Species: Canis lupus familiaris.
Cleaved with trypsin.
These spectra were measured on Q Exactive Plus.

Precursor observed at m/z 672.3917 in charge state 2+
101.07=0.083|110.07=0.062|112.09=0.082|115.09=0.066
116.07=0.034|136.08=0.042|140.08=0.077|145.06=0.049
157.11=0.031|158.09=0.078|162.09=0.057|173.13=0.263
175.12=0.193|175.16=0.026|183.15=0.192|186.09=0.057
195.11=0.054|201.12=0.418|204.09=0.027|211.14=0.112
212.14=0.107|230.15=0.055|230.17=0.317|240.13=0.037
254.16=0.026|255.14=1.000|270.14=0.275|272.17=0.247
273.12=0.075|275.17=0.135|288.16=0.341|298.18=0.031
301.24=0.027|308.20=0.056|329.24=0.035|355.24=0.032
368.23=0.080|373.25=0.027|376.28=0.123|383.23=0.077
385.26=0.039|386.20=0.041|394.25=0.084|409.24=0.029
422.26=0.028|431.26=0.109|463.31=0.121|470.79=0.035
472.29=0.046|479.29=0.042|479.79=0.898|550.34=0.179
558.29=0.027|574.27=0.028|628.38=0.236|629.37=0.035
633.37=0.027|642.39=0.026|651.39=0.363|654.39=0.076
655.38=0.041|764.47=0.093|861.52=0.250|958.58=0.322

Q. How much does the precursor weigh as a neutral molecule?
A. Applying (m/z − 1.00728) × 2 yields 1342.769 Da.

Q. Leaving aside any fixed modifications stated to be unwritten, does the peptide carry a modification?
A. Yes (a TMT 6/10/11-plex tag on K11).

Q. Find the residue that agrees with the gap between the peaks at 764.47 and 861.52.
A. The difference is 97.05, which corresponds to proline (P), residue mass 97.05.

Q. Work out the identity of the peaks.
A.
- y1 +K[+229.1629], 376.28
- y2 +S, 463.31
- y3 +S, 550.34
- y4 +T, 651.39
- y5 +I, 764.47
- y6 +P, 861.52
- y6^2, 431.26
- y7 +P, 958.58
- y7^2, 479.79
- b2 +LS, 201.12
- b4 +GQ, 386.20
- y4-H2O, 633.37
- y6-H2O^2, 422.26
- y7-H2O^2, 470.79
- b3-H2O, 240.13
- a2, 173.13
- a3, 230.15
- SG internal, 145.06
- GQ-CO internal, 158.09
- PI-CO internal, 183.15
- GQ internal, 186.09
- PP internal, 195.11
- PI internal, 211.14
- SGQ internal, 273.12
- PPI internal, 308.20
- PPIT internal, 409.24
- imm. Q, 101.07
- whole tag, 230.17

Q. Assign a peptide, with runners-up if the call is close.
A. LSGQPPITSSK[+229.1629]
How sure: 0.99
Could also be: none

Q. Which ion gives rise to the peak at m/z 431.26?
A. m/z 431.26 is y6^2: the last 6 residues (PITSSK), charge 2+.

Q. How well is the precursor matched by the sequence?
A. Since the calculated m/z is 672.3902, the error works out to +2.2 ppm.

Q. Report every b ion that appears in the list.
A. b2 and b4.

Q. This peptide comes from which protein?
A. Thy-1 membrane glycoprotein (THY1, A0A8C0Z1H7), residues 108 to 118.